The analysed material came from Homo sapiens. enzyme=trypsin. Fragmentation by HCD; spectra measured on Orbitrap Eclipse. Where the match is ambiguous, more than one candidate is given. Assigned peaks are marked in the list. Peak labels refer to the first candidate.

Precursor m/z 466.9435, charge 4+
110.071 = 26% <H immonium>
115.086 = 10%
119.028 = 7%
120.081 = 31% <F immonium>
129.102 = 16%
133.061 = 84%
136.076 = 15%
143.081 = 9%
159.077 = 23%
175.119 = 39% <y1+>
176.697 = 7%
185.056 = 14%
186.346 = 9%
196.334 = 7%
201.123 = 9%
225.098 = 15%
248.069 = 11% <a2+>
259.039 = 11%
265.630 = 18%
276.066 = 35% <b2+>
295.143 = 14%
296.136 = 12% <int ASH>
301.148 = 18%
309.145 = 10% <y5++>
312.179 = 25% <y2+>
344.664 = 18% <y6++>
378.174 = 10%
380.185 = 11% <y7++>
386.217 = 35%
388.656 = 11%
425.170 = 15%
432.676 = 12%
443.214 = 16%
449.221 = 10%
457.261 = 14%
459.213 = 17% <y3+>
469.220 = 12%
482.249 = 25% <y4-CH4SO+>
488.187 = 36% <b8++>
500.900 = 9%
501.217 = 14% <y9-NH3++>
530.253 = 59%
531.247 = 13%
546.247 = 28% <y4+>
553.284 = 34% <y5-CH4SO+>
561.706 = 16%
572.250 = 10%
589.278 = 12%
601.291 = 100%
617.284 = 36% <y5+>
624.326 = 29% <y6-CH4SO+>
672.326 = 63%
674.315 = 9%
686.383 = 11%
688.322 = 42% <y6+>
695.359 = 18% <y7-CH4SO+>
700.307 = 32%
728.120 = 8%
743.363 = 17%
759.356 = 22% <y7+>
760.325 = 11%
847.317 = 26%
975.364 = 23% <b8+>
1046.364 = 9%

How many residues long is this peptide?
Peptide length = 16 residues.

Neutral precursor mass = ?
In daltons, 1863.745, from (m/z − 1.00728) × 4.

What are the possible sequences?
DC(cam)ASHFEQMAAASM(ox)HR (0.90); else DC(cam)ASHFEQM(ox)AAASMHR (0.10)
Too few site-determining ions to place the modification firmly.

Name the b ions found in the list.
b2 and b8.